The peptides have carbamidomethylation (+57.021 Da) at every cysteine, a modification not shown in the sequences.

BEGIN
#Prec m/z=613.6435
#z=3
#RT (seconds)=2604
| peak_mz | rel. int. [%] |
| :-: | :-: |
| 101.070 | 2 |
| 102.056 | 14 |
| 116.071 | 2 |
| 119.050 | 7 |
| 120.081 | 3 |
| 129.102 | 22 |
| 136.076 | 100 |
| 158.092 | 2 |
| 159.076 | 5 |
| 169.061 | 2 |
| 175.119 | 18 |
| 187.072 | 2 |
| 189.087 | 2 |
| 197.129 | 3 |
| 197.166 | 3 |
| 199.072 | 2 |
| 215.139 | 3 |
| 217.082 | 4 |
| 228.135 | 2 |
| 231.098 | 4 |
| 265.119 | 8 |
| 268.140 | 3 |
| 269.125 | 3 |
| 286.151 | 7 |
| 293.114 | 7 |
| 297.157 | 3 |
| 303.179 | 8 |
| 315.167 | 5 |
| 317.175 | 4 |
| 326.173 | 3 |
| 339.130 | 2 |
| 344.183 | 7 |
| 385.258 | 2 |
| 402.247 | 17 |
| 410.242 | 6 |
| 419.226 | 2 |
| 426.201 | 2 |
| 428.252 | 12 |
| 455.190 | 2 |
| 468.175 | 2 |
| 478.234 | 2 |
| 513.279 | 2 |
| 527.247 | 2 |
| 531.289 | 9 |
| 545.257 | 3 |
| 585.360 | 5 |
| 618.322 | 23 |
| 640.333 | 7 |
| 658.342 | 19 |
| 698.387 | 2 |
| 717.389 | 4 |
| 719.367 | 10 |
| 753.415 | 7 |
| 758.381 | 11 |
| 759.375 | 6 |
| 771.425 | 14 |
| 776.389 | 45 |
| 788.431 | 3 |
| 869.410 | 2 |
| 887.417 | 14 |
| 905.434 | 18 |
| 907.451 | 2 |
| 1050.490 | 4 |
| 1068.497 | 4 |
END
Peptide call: DAKITEIYEGTSEVQR
Conf.: 99%
Monoisotopic mass: 1837.9058 Da
Mass error: +1.6 ppm
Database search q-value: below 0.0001
Measured neutral mass: 1837.909 Da
Order taken from the database: D1-A2, T5-E6
Matched peaks:
101.070,Q immonium
102.056,E immonium
136.076,Y immonium
158.092,y1-NH3
159.076,a2
169.061,b2-H2O
175.119,y1
187.072,b2
189.087,TS internal
197.129,IT-H2O internal
199.072,SE-H2O internal
215.139,IT internal
217.082,SE internal
228.135,VQ internal
231.098,TE internal
265.119,YE-CO internal
286.151,y2-NH3
293.114,YE internal
297.157,b3-H2O
303.179,y2
315.167,b3
326.173,ITE-H2O internal
344.183,ITE internal
402.247,y3
410.242,b4-H2O
428.252,b4
513.279,y4-H2O
531.289,y4
618.322,y5
640.333,b6-H2O
658.342,b6
719.367,y6
753.415,b7-H2O
758.381,y7-H2O
771.425,b7
776.389,y7
887.417,y8-H2O
905.434,y8
1050.490,y9-H2O
1068.497,y9

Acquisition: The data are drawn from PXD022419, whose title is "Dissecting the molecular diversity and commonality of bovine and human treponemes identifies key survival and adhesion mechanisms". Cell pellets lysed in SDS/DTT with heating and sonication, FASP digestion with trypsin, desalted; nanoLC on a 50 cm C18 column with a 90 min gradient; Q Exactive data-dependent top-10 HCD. Sample details: material: cell pellet. The proteins had been digested by trypsin. What were the spectra measured on? Q Exactive.